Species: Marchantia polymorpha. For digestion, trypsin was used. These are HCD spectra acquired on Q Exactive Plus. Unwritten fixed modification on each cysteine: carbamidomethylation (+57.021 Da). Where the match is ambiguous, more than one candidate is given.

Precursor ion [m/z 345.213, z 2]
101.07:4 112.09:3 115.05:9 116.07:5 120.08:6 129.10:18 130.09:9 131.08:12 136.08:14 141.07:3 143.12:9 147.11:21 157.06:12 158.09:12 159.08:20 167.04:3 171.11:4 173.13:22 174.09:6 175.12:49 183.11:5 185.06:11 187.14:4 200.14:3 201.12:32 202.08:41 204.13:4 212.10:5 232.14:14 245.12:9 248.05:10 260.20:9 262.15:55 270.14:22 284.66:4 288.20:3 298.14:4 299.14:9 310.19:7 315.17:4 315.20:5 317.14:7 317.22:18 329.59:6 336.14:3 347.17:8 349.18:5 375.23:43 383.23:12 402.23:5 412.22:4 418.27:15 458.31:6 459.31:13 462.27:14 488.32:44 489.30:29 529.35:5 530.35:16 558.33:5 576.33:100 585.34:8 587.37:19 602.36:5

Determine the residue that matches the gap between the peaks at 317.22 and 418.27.
Observed difference: 101.05. Matching residue: threonine (T). Residue mass: 101.05.

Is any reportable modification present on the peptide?
No reportable modification.

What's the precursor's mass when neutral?
A neutral mass of 688.411 Da follows from (m/z − 1.00728) × 2.

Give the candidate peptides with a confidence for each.
ISATGLK, confident, 99%

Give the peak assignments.
129.10	y1-H2O
130.09	y1-NH3
147.11	y1
173.13	a2
183.11	b2-H2O
201.12	b2
260.20	y2
317.14	SATG internal
317.22	y3
412.22	b5-H2O
418.27	y4
489.30	y5
558.33	y6-H2O
576.33	y6